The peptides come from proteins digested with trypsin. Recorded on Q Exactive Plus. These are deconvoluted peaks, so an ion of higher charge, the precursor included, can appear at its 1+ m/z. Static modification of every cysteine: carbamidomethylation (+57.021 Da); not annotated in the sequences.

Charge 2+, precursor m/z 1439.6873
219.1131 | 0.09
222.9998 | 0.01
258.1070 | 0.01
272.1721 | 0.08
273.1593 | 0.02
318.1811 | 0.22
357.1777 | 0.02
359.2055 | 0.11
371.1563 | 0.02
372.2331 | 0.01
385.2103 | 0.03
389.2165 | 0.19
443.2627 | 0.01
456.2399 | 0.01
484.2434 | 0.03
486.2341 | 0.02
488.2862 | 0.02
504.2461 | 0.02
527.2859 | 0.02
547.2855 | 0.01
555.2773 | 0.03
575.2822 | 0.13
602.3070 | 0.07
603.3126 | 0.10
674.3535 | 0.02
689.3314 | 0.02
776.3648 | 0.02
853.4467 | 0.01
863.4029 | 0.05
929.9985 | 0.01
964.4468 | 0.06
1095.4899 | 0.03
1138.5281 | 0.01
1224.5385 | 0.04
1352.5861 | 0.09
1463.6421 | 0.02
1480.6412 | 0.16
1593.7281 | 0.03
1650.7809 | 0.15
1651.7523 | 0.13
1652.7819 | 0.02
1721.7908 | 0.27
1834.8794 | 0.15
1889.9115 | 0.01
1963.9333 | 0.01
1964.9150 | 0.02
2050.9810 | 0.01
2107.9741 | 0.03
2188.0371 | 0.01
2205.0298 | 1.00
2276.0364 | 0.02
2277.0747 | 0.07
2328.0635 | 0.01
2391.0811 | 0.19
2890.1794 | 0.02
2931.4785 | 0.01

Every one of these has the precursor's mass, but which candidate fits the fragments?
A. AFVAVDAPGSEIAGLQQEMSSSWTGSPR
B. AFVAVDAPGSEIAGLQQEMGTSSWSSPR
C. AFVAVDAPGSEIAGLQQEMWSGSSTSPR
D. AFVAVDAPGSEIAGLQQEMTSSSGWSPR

Final answer: D, AFVAVDAPGSEIAGLQQEMTSSSGWSPR.

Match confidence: 0.99
Interpreted peaks:
| m/z | ion |
|---|---|
| 219.1131 | b2 |
| 258.1070 | int QE |
| 272.1721 | y2 |
| 318.1811 | b3 |
| 357.1777 | int AVDA |
| 359.2055 | y3 |
| 371.1563 | int PGSE |
| 385.2103 | int VAVD |
| 389.2165 | b4 |
| 484.2434 | int PGSEI |
| 488.2862 | b5 |
| 555.2773 | int PGSEIA |
| 602.3070 | y5 |
| 603.3126 | b6 |
| 674.3535 | b7 |
| 689.3314 | y6 |
| 776.3648 | y7 |
| 863.4029 | y8 |
| 964.4468 | y9 |
| 1095.4899 | y10 |
| 1138.5281 | y22(2+) |
| 1224.5385 | y11 |
| 1352.5861 | y12 |
| 1463.6421 | y13-NH3 |
| 1480.6412 | y13 |
| 1593.7281 | y14 |
| 1650.7809 | y15 |
| 1721.7908 | y16 |
| 1834.8794 | y17 |
| 1963.9333 | y18 |
| 2050.9810 | y19 |
| 2107.9741 | y20 |
| 2188.0371 | y21-NH3 |
| 2205.0298 | y21 |
| 2276.0364 | y22 |
| 2277.0747 | b23 |
| 2391.0811 | y23 |